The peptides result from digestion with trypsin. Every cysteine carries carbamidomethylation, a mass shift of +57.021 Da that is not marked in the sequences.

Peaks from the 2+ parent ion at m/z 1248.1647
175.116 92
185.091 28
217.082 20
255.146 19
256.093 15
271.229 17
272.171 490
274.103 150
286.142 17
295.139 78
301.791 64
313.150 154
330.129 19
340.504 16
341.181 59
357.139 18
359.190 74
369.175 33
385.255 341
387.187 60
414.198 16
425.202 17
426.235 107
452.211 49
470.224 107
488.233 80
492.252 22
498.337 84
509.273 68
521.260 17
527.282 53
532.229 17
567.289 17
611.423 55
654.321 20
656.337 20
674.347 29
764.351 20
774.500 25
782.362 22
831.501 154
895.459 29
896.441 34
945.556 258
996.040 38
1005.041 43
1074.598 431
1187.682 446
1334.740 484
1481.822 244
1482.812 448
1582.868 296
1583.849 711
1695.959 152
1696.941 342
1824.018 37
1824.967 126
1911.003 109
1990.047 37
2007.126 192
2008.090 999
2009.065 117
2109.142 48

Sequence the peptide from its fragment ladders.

The precursor's neutral mass is 2494.315 Da, given m/z 1248.1647 and charge 2+.

y-ion ladder, read starting at the C-terminus, from H2O plus a proton (19.018):
y1 175.116: +156.098 = R
y2 272.171: +97.055 = P
y3 385.255: +113.084 = L/I
y4 498.337: +113.082 = L/I
y5 611.423: +113.086 = L/I
y6 774.500: +163.077 = Y
y8 945.556: +171.056 = maybe G + N; order not shown
y9 1074.598: +129.042 = E
y10 1187.682: +113.084 = L/I
y11 1334.740: +147.058 = F
y12 1481.822: +147.082 = F
y13 1582.868: +101.046 = T
y14 1695.959: +113.091 = L/I
y15 1824.018: +128.059 = Q
y17 2008.090: +184.072 = maybe P + S; order not shown
y18 2109.142: +101.052 = T
Step from the last y ion to MH+: 386.18 = a gap of unknown composition

b-ion series, N-terminus onward, starting at 1.007 (a proton):
b2 217.082: +216.075 = maybe D + T, or E + S; order not shown
b3 274.103: +57.021 = G
b4 387.187: +113.084 = L/I
b5 488.233: +101.046 = T

From these steps alone: [216.075]GLT[184.072]QLTFFLE[171.056]YLLLPR. L = Leu or Ile.

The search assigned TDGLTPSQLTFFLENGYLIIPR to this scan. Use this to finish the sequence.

216.075 = TD (calculated 216.075)
184.072 = PS (calculated 184.085)
171.056 = NG (calculated 171.064)
Its calculated mass is 2494.311 Da, and the precursor gives 2494.315.

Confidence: secure, 99%
Fragment assignments:
mz,ion
175.12,y(1)
272.17,y(2)
385.26,y(3)
498.34,y(4)
611.42,y(5)
774.50,y(6)
831.50,y(7)
945.56,y(8)
1074.60,y(9)
1187.68,y(10)
1334.74,y(11)
1481.82,y(12)
1582.87,y(13)
1695.96,y(14)
1824.02,y(15)
1911.00,y(16)
2008.09,y(17)
2109.14,y(18)
217.08,b(2)
274.10,b(3)
387.19,b(4)
488.23,b(5)
255.15,y(2)-NH3
1990.05,y(17)-H2O
996.04,y(17)-NH3 2+
256.09,b(3)-H2O
369.18,b(4)-H2O
470.22,b(5)-H2O
654.32,b(7)-H2O
782.36,b(8)-H2O
895.46,b(9)-H2O
896.44,b(9)-NH3
359.19,a(4)
185.09,int. PS
286.14,int. DGL
295.14,int. PSQ-H2O
313.15,int. PSQ
414.20,int. TPSQ
426.24,int. PSQL
509.27,int. LTFF
527.28,int. PSQLT
674.35,int. PSQLTF